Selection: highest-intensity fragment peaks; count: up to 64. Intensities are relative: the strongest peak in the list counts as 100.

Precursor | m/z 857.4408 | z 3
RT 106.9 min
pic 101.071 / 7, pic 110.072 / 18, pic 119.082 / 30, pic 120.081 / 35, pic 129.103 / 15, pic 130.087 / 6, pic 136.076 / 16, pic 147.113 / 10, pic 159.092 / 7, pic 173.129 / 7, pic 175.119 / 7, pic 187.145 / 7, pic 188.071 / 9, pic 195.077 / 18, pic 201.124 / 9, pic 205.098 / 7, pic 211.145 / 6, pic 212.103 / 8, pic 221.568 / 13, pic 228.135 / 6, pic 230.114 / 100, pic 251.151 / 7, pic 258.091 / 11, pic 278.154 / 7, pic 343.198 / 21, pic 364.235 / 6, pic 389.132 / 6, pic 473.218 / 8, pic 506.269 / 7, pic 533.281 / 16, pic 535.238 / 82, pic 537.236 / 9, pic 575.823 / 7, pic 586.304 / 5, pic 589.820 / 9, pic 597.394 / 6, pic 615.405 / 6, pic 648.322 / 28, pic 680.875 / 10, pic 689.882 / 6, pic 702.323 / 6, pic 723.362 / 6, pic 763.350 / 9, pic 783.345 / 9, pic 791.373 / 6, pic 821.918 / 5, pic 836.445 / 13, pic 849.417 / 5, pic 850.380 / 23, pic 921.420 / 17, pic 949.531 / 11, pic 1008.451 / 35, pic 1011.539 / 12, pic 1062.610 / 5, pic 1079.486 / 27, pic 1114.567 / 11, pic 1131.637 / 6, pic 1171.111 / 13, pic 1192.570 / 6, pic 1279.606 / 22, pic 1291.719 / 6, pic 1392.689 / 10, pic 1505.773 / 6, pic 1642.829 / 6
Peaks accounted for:
ion	m/z
y1 +K	147.11
y2 +M	278.15
y4 +PC(+57.02)	535.24
y5 +L	648.32
y6 +D	763.35
y7 +S	850.38
y8 +A	921.42
y9 +S	1008.45
y10 +A	1079.49
y11 +L	1192.57
y12 +S	1279.61
y13 +L	1392.69
y14 +L	1505.77
y15 +H	1642.83
y15^2	821.92
y20^2	1114.57
y21^2 +I	1171.11
b2 +TQ	230.11
b3 +I	343.20
b6 +C(+57.02)QA	702.32
b9^2 +LIH	533.28
b10^2 +L	589.82
b11 +L	1291.72
b12^2 +S	689.88
y1-H2O	129.10
y1-NH3	130.09
b2-H2O	212.10
b12-H2O^2	680.88
int LS-CO	173.13
int LS	201.12
int LP	211.15
int IH	251.15
int PC(+57.02)	258.09
int LIH	364.24
int PC(+57.02)M	389.13
int IC(+57.02)QA	473.22
immonium Q	101.07
immonium H	110.07
Plausible peptides:
* TQIC(+57.02)QALIHLLSLASASDLPC(+57.02)MK - almost certain
Formula: C110H188N30O34S3
Theoretical neutral mass: 2569.3066 Da
Cleavages seen: 17 of 22
Species: Homo sapiens
Residues the ladder does not order: T1-Q2, C4-A6, P20-C21

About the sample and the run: The specimen is from Homo sapiens. Recorded for this sample: material: bladder tissue; method: LC-MS/MS, Q Exactive HF. The protease used was trypsin. The spectra were recorded with HCD fragmentation.